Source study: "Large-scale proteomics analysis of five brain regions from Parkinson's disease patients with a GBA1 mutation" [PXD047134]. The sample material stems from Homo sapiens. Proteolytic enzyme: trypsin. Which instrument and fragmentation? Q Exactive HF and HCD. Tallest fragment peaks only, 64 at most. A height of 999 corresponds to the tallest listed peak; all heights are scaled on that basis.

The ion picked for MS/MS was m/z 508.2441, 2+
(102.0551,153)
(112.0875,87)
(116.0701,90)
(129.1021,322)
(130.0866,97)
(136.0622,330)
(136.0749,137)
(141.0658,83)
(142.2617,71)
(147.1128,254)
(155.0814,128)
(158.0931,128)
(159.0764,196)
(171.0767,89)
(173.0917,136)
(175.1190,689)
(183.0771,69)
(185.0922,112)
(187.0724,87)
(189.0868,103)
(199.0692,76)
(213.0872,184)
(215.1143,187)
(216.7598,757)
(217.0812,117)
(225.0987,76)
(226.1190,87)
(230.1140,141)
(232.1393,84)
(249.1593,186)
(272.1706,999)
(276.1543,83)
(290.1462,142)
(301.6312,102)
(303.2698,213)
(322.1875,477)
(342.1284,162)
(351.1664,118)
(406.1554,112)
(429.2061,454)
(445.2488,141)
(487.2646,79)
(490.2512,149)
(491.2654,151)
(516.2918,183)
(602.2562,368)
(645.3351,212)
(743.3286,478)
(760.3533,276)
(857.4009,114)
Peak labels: y1 175.1190, y4 445.2488, y5 516.2918, y6 645.3351, y7 760.3533, y8 857.4009, y8^2+ 429.2061, b2 159.0764, y1-NH3 158.0931, y7-NH3 743.3286, b2-H2O 141.0658, internal PDE 342.1284, imm E 102.0551, imm R-NH3 112.0875
Best match: ASPDEAQAAR
Estimated confidence: 99%
PTMs: none
Theoretical neutral mass: 1014.4730 Da
Intensity explained: 33%
Protein match: Disks large-associated protein 1 (DLGAP1, O14490)
Observed mass: 1014.474 Da